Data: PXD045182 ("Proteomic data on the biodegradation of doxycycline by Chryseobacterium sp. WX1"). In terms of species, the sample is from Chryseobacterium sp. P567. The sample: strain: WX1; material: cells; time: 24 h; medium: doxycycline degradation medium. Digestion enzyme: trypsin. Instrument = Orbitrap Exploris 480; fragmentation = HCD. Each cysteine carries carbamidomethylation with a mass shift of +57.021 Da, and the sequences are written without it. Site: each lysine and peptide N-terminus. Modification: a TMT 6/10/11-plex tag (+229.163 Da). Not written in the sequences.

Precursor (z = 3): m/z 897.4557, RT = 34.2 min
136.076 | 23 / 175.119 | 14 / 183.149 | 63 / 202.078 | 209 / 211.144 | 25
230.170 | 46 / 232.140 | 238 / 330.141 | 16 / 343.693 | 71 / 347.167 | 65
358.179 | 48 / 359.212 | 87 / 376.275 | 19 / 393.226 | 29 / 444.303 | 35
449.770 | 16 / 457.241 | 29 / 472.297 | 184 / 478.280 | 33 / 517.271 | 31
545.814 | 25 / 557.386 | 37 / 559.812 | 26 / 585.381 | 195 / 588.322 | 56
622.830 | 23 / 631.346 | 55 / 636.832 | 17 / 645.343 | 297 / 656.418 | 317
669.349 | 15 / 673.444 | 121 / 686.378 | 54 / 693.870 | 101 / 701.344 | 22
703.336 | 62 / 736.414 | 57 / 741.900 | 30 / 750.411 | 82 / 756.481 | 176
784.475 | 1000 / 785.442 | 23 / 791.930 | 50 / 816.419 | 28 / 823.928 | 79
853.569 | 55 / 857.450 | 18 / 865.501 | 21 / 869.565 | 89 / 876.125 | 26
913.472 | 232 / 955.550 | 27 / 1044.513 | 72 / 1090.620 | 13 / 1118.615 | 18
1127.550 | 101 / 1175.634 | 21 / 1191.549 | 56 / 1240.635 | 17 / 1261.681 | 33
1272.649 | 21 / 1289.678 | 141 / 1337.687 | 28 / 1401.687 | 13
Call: RGQDVIGYGNPIM[Oxidation]MPIGEAVN[Deamidated]GR (0.99)
Precursor error: -2.5 ppm; Intensity explained: 45%; Backbone bonds with an ion: 17 of 22; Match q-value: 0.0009
Annotated peaks:
136.076 | 23 = imm. Y / 175.119 | 14 = y1 / 183.149 | 63 = ? / 202.078 | 209 = ? / 211.144 | 25 = ?
230.170 | 46 = tag ion / 232.140 | 238 = y2 / 330.141 | 16 = y3-NH3 / 343.693 | 71 = b4^2 / 347.167 | 65 = y3
358.179 | 48 = internal-PIM[Oxidation] / 359.212 | 87 = ? / 376.275 | 19 = ? / 393.226 | 29 = b5^2 / 444.303 | 35 = ?
449.770 | 16 = b6^2 / 457.241 | 29 = y9^2 / 472.297 | 184 = ? / 478.280 | 33 = b7^2 / 517.271 | 31 = y5
545.814 | 25 = ? / 557.386 | 37 = ? / 559.812 | 26 = b8^2 / 585.381 | 195 = ? / 588.322 | 56 = b9^2
622.830 | 23 = ? / 631.346 | 55 = ? / 636.832 | 17 = b10-NH3^2 / 645.343 | 297 = b10^2 / 656.418 | 317 = ?
669.349 | 15 = b4-NH3 / 673.444 | 121 = ? / 686.378 | 54 = b4 / 693.870 | 101 = b11^2 / 701.344 | 22 = y13^2
703.336 | 62 = y7 / 736.414 | 57 = ? / 741.900 | 30 = b12-NH3^2 / 750.411 | 82 = b12^2 / 756.481 | 176 = ?
784.475 | 1000 = ? / 785.442 | 23 = b5 / 791.930 | 50 = ? / 816.419 | 28 = y8 / 823.928 | 79 = b13^2
853.569 | 55 = ? / 857.450 | 18 = ? / 865.501 | 21 = ? / 869.565 | 89 = ? / 876.125 | 26 = precursor-CH4SO^3
913.472 | 232 = y9 / 955.550 | 27 = b7 / 1044.513 | 72 = y10 / 1090.620 | 13 = a8 / 1118.615 | 18 = b8
1127.550 | 101 = y11-CH4SO / 1175.634 | 21 = b9 / 1191.549 | 56 = y11 / 1240.635 | 17 = y12-CH4SO / 1261.681 | 33 = a10
1272.649 | 21 = b10-NH3 / 1289.678 | 141 = b10 / 1337.687 | 28 = y13-CH4SO / 1401.687 | 13 = y13